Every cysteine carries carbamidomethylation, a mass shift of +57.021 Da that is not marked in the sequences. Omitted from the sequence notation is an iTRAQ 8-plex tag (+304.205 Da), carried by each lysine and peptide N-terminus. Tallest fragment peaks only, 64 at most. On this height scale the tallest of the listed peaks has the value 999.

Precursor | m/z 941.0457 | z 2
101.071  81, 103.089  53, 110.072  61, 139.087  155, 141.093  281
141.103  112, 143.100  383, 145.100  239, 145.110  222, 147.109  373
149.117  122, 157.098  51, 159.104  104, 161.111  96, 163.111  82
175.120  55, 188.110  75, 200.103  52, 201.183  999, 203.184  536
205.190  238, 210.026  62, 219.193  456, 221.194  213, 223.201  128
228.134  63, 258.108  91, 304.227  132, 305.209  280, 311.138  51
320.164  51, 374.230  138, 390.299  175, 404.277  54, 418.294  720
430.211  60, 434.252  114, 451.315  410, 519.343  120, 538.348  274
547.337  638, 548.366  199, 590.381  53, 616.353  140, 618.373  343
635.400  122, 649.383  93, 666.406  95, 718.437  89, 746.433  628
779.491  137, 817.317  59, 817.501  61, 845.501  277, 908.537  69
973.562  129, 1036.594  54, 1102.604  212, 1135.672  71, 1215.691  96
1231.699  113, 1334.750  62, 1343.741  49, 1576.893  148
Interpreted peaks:
| m/z | ion |
|---|---|
| 451.315 | y1 +K |
| 538.348 | y2 +S |
| 666.406 | y3 +Q |
| 779.491 | y4 +L |
| 908.537 | y5 +E |
| 1036.594 | y6 +Q |
| 1135.672 | y7 +V |
| 1334.750 | y9 +AQ |
| 418.294 | b1 +L |
| 547.337 | b2 +E |
| 618.373 | b3 +A |
| 746.433 | b4 +Q |
| 845.501 | b5 +V |
| 973.562 | b6 +Q |
| 1102.604 | b7 +E |
| 1215.691 | b8 +L |
| 1343.741 | b9 +Q |
| 649.383 | y3-NH3 |
| 390.299 | a1 |
| 519.343 | a2 |
| 590.381 | a3 |
| 718.437 | a4 |
| 817.501 | a5 |
| 101.071 | imm Q |
| 305.209 | tag ion |
Peptide call: LEAQVQELQSK - secure
Modifications: only the fixed ones | Molecular formula: C68[13C]14H141N21[15N]2O26 | Mass error: -3.2 ppm | Matched intensity: 44% | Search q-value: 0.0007 | Source protein: Myosin-11 (MYH11, P35749) | Position in protein: 1257-1267 | Protein's organism: Homo sapiens | Measured neutral mass: 1880.077 Da

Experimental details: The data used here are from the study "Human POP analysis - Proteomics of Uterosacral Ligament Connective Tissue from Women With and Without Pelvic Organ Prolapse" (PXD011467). The sample was obtained from Homo sapiens. Recorded for this sample: material: uterosacral ligament connective tissue. Proteins were proteolysed with trypsin. Note that the instrument was Q Exactive.